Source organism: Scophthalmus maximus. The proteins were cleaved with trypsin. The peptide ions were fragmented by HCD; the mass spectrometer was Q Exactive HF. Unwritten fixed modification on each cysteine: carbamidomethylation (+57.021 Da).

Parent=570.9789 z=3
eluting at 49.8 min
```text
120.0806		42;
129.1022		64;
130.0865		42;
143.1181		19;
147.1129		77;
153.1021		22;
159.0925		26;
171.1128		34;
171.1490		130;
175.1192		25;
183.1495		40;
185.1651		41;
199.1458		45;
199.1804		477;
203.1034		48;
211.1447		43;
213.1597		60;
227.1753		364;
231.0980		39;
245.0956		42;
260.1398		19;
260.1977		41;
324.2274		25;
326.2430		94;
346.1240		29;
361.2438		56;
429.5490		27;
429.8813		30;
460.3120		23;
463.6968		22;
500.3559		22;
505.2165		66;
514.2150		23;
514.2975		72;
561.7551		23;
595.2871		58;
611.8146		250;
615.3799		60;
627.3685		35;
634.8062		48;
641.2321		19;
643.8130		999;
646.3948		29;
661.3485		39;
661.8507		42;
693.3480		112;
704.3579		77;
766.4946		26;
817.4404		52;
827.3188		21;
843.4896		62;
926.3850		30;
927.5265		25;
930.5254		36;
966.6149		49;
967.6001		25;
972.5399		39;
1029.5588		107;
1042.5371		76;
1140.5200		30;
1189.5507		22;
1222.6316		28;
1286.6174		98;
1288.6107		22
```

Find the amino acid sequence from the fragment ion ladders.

The precursor at m/z 570.9789, charge 3+, has a neutral mass of 1709.915 Da.

y series, read from the C-terminus, starting from water plus a proton (19.018):
y1 147.1129: +128.0951 = K
y2 260.1977: +113.0848 = L/I
y3 361.2438: +101.0461 = T
y4 460.3120: +99.0682 = V
y5 646.3948: +186.0828 = W
y 1042.5371: +396.1423 = an unresolved gap
y 1286.6174: +244.0803 = a gap that may be D + E, or M(+15.99) + P (this step gives no order)
From: last y ion; to: whole peptide (MH+); difference: 424.30 = an unresolved gap

The b ions, taken from the N-terminus, build up from a proton (1.007):
b2 227.1753: +226.1680 = maybe L/I + L/I
b3 326.2430: +99.0677 = V

From b 326.2430, y 1286.6174 and the neutral mass: 99.07 = V

The steps fix [226.1680 Da]VV[244.0803 Da][396.1423 Da]WVTLK, where a mass stands for residues that they leave open. L is written for L/I.

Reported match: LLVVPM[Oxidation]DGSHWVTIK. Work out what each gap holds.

226.1680 Da is LL, whose residues add up to 226.168.
244.0803 Da is PM[Oxidation], whose residues add up to 244.088.
396.1423 Da is DGSH, whose residues add up to 396.139.
The whole peptide comes to 1709.917 Da, against 1709.915 measured.

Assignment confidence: high
Annotated peaks:
- y1-H2O, 129.1022
- y1-NH3, 130.0865
- y1, 147.1129
- imm W, 159.0925
- internal VV-CO, 171.1490
- internal LV-CO, 185.1651
- internal VV, 199.1458
- a2, 199.1804
- internal LV, 213.1597
- b2, 227.1753
- internal PM[Oxidation], 245.0956
- y2, 260.1977
- b3, 326.2430
- y3, 361.2438
- y4, 460.3120
- y10 2+, 595.2871
- y11-CH4SO 2+, 611.8146
- y11-H2O 2+, 634.8062
- internal PM[Oxidation]DGSH, 641.2321
- y11 2+, 643.8130
- y5, 646.3948
- y12-CH4SO 2+, 661.3485
- y12-CH4SO 2+ iso1, 661.8507
- y12 2+, 693.3480
- y9, 1042.5371
- y11, 1286.6174